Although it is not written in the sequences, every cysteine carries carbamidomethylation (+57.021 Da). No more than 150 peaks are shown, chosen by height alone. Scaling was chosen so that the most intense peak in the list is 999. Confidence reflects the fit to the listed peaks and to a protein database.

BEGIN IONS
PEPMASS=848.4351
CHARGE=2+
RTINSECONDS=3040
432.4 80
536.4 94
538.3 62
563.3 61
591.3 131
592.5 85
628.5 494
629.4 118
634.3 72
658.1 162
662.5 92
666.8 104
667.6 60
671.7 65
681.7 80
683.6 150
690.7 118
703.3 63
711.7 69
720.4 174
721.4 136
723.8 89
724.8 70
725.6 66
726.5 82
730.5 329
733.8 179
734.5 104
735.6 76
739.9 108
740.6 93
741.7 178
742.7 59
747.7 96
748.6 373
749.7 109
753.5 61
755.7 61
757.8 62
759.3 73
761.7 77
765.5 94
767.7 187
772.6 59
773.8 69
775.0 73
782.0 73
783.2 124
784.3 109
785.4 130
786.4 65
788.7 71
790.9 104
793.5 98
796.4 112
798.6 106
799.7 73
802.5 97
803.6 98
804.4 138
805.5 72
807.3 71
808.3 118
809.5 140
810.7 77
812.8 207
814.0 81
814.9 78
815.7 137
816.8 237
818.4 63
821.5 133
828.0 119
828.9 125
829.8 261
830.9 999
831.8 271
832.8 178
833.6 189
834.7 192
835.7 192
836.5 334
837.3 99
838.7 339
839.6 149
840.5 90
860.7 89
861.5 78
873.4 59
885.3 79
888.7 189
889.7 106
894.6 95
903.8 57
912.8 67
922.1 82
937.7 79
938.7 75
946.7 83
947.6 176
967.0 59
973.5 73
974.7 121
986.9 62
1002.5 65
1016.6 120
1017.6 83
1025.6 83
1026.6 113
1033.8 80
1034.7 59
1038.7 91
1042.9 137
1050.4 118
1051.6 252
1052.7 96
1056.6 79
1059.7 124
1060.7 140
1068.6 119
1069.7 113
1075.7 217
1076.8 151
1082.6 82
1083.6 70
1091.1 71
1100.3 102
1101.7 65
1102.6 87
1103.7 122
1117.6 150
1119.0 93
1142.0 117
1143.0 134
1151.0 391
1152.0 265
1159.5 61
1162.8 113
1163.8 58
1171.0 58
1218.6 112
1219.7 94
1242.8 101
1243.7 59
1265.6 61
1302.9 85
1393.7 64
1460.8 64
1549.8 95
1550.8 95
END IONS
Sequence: SLYNTTQM[Oxidation]LPVEGVK (confidence 99%)
Mods: oxidation on M8
Elemental formula: C74H122N18O25S
Monoisotopic mass: 1694.8549 Da
Source protein: Neuroblastoma amplified sequence (Nbas, E9Q411)
Position in protein: 2211-2225
Taxon: Mus musculus
Annotated peaks:
ion	m/z
y4	432.4
y6	628.5
y7	741.7
y8	888.7
y9	1016.6
y10	1117.6
y11	1218.6
y13++	748.6
b9	1068.6
b12	1393.7
b14	1549.8
b6-H2O	662.5
b9-NH3	1051.6
y6 iso1	629.4
y7 iso1	742.7
y8 iso1	889.7
y9 iso1	1017.6
b9-NH3 iso1	1052.7
y11 iso1	1219.7
b14 iso1	1550.8

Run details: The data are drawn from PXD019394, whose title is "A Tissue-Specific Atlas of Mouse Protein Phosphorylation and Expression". Sample source (organism): Mus musculus. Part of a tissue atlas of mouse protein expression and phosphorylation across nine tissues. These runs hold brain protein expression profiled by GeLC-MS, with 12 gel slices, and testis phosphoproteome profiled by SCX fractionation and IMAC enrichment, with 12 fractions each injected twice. Tissue protein extracts separated by SDS-PAGE (65 µg), gel slices digested in-gel with trypsin; phosphopeptides enriched by SCX fractionation and IMAC; LC-MS/MS on LTQ-Velos-Orbitrap. Sample details: run type: fraction series; material: brain; extract: whole proteome, in-gel tryptic digest; fraction: 2. Digestion was done with trypsin. Fragment ions were generated by CID. Expect fragment mass errors of up to 0.5 m/z.